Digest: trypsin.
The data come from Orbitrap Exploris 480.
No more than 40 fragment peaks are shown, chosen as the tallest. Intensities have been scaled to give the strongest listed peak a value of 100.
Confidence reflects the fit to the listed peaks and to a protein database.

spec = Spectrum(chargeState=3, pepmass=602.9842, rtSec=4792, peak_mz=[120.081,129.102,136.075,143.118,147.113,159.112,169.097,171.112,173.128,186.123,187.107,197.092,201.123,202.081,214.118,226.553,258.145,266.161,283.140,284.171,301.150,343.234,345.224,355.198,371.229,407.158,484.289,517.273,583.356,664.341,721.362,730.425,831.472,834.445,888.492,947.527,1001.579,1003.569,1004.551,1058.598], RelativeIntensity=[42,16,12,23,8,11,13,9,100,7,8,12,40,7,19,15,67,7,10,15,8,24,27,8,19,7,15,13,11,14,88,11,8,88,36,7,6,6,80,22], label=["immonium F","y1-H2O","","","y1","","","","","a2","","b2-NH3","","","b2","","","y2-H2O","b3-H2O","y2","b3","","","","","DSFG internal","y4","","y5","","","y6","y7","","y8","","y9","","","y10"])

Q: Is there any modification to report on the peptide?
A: No, none.

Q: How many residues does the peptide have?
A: 17 residues.

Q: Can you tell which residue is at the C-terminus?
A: Lysine, symbol K.

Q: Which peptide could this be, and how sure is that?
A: VNSVDSFGLGTFVSLHK
ID confidence: very strong

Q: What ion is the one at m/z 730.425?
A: Ion: y6. m/z: 730.425. Corresponds to the last 6 residues (FVSLHK), charge 1+.

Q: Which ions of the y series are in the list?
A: y1, y2, y4, y5, y6, y7, y8, y9 and y10.